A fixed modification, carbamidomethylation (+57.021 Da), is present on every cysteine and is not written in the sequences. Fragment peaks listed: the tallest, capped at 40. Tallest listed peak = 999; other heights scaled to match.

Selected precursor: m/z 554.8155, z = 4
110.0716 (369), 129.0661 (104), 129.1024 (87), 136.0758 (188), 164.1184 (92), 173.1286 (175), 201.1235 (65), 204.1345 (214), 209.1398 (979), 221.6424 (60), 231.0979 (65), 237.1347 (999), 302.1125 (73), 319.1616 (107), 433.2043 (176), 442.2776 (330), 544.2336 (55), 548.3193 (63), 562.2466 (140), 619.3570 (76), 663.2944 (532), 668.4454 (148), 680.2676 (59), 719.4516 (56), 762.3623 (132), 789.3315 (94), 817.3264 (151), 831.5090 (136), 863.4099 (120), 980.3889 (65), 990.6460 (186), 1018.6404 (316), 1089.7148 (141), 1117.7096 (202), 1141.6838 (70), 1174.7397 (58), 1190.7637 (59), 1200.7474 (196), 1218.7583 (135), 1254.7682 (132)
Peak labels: {"204.13": "y2", "319.16": "y3", "433.20": "y4", "562.25": "y5", "663.29": "y6", "762.36": "y7", "863.41": "y8", "237.13": "b2", "548.32": "b5", "619.36": "b6", "831.51": "b8", "1141.68": "b11", "1254.77": "b12", "129.10": "y1-H2O", "544.23": "y5-H2O", "209.14": "a2", "173.13": "internal-VT-CO", "201.12": "internal-VT", "231.10": "internal-TE", "110.07": "imm. H"}
Top candidate: HVPTLAVLRPGIVTVTENDGK
Confidence in the match: 0.99
Formula: C98H166N28O30
Protein: F-ATPase delta subunit (LOC118265206, A0A2H1VA11)
Protein positions: 65-85
Neutral mass: 2215.233 Da
Stretches of unproven order: H1-V2, P3-L5, V7-L8, R9-G11, G20-K21

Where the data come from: Species in the dataset: Spodoptera frugiperda and Trichoplusia ni. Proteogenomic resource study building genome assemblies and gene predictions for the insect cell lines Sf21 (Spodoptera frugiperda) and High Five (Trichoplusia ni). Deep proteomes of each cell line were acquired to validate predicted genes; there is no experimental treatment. Experimental condition: strain: Sf21; material: cells; extract: tryptic peptides, high pH reversed-phase prefractionated; method: MaxQuant Andromeda peak list, HCD FTMS. Proteins were proteolysed with trypsin. Where isotope peaks gave a fragment's charge, it was converted to its singly charged m/z.